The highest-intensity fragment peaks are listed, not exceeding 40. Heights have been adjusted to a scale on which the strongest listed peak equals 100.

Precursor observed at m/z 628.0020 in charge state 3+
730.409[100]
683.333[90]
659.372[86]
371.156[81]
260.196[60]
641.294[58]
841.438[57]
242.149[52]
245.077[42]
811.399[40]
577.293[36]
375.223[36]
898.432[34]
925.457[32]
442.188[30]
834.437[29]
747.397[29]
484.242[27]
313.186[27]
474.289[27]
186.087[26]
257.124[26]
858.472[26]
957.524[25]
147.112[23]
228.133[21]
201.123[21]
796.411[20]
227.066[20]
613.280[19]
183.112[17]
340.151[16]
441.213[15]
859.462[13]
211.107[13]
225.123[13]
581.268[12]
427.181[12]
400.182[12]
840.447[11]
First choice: IQAPSADLEVQAGQVDLK
Match probability: 99%
Mods: none | Chemical formula: C81H136N22O29 | Cleavages seen: 12 of 17 | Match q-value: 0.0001 | From protein: Protein AHNAK2 (AHNAK2, Q8IVF2) | Organism: Homo sapiens | Order taken from the database: I1-Q2, P4-D7, G13-Q14
Peak labels:
y1: 147.112
internal GQ: 186.087
b2-NH3: 225.123
internal VQ: 228.133
b2: 242.149
internal QAG: 257.124
y2: 260.196
b3: 313.186
internal PSAD: 371.156
y3: 375.223
internal GQVD: 400.182
y4: 474.289
internal PSADL: 484.242
internal PSADLE: 613.280
y6: 659.372
b7: 683.333
y7: 730.409
b8: 796.411
y8-H2O: 840.447
y8-NH3: 841.438
y8: 858.472
b9: 925.457
y9: 957.524

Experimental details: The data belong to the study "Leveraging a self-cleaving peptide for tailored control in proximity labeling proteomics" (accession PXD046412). Derived from Homo sapiens. Conditions of this sample: material: cells; extract: streptavidin pull-down of biotinylated proteins. Proteins were cut into peptides with trypsin. Data were collected on Q Exactive HF. Multiply charged fragments may be listed at their singly charged m/z, since the data were charge-deconvoluted.